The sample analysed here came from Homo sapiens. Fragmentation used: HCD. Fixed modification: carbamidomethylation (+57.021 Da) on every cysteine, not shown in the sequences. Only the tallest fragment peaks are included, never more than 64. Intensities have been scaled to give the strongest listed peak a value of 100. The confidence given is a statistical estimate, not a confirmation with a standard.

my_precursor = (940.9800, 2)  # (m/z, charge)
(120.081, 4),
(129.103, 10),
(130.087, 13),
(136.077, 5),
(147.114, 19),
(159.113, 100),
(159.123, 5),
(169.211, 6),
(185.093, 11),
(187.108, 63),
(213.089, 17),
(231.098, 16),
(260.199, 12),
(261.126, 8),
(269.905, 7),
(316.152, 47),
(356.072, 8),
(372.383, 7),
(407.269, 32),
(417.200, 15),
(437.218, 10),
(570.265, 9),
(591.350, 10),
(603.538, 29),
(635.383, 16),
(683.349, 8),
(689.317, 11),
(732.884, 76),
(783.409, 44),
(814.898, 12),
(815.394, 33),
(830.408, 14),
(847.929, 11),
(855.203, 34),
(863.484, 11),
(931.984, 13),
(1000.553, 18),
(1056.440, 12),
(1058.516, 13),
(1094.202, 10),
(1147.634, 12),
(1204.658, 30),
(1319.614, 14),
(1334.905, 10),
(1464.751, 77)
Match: SVETPYGFHLDLDFLK (confident)
Calculated monoisotopic mass: 1879.9356 Da; Precursor error: +5.2 ppm; Matched intensity: 71%; Precursor neutral mass: 1879.945 Da
Peak identities:
147.114	y1
260.199	y2
407.269	y3
635.383	y5
863.484	y7
1000.553	y8
1147.634	y9
1204.658	y10
1464.751	y12
732.884	y12(2+)
783.409	y13(2+)
847.929	y14(2+)
187.108	b2
316.152	b3
417.200	b4
129.103	y1-H2O
130.087	y1-NH3
159.113	a2
931.984	precursor-H2O(2+)
213.089	int. ET-H2O
231.098	int. ET
261.126	int. PY
120.081	Imm-F
136.077	Imm-Y